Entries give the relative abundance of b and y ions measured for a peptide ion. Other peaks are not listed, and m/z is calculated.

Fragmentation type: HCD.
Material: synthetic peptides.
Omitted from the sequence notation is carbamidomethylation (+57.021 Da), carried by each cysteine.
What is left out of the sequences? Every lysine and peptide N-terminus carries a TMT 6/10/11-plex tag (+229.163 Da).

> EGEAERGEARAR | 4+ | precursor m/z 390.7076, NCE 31
175.1190 9.0 (y1);
201.6322 1.0 (y3 2+);
237.1508 100.0 (y4 2+);
246.1561 8.0 (y2);
272.4913 8.0 (y7 3+);
330.1828 15.0 (y6 2+);
339.1846 34.0 (y9 3+);
359.2128 10.0 (b1);
401.2059 9.0 (y11 3+);
416.2343 27.0 (b2);
438.8915 6.0 (b10 3+);
451.2325 2.0 (b6 2+);
479.7432 6.0 (b7 2+);
544.2645 47.0 (b8 2+);
545.2769 34.0 (b3);
601.3052 16.0 (y11 2+);
616.3140 9.0 (b4);
745.3566 2.0 (b5)

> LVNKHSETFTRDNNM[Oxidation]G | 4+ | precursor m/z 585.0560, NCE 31
223.0747 7.0 (y2);
350.8990 16.0 (b5 3+);
379.9097 31.0 (b6 3+);
422.9239 30.0 (b7 3+);
456.6064 14.0 (b8 3+);
457.3154 34.0 (b4 2+);
505.6292 3.0 (b9 3+);
525.8448 38.0 (b5 2+);
629.6878 10.0 (b12 3+);
633.8821 13.0 (b7 2+);
667.7021 16.0 (b13 3+);
684.4060 4.0 (b8 2+);
705.7164 100.0 (b14 3+);
823.3363 5.0 (y7);
970.4047 8.0 (y8);
1071.4524 10.0 (y9);
1200.4950 3.0 (y10)

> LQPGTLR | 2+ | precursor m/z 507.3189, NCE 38
175.1190 100.0 (y1);
272.1661 5.0 (y5 2+);
288.2030 6.0 (y2);
343.2543 44.0 (b1);
446.2722 3.0 (y4);
471.3128 73.0 (b2);
543.3250 40.0 (y5);
625.3871 17.0 (b4);
671.3835 24.0 (y6);
726.4348 38.0 (b5);
839.5188 12.0 (b6)